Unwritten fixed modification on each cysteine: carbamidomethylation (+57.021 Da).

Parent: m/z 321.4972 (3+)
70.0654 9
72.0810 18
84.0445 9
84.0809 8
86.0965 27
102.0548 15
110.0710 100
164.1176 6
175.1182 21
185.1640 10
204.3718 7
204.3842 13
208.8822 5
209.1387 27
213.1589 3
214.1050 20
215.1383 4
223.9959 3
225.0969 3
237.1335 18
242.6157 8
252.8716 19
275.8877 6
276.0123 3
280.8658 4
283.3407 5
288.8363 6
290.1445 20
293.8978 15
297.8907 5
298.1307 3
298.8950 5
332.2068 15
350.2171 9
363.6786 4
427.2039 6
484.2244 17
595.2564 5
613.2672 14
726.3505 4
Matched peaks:
  175.12 y1
  290.14 y2
  427.20 y3
  214.11 y3++
  484.22 y4
  242.62 y4++
  613.27 y5
  726.35 y6
  363.68 y6++
  237.13 b2
  350.22 b3
  595.26 y5-H2O
  298.13 y5-H2O++
  332.21 b3-H2O
  209.14 a2
  185.16 int(VL-CO)
  213.16 int(VL)
  72.08 Imm-V
  84.04 Imm-E-H2O
  86.10 Imm-L/I
  102.05 Imm-E
  110.07 Imm-H
Sequence: HVLEGHDR (near certain, 99%)
Formula: C40H63N15O13
Calculated mass: 961.4730 Da
Precursor mass error: -3.3 ppm
Share of listed intensity explained: 75%
Cleavages seen: 6 of 7
Protein match: Coatomer subunit alpha (Copa, Q8CIE6)
Location: 199-206
Measured neutral mass: 961.470 Da

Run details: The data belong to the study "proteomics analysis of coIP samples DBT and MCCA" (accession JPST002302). Sampled organism(s): Mus musculus. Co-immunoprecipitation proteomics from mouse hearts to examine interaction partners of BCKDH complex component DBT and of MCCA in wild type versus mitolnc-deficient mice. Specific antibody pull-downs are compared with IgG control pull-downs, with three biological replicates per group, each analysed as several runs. Sample conditions: treatment: anti-DBT antibody pull-down. Cleaved with trypsin. Instrument used: Q Exactive. Fragmentation used: HCD.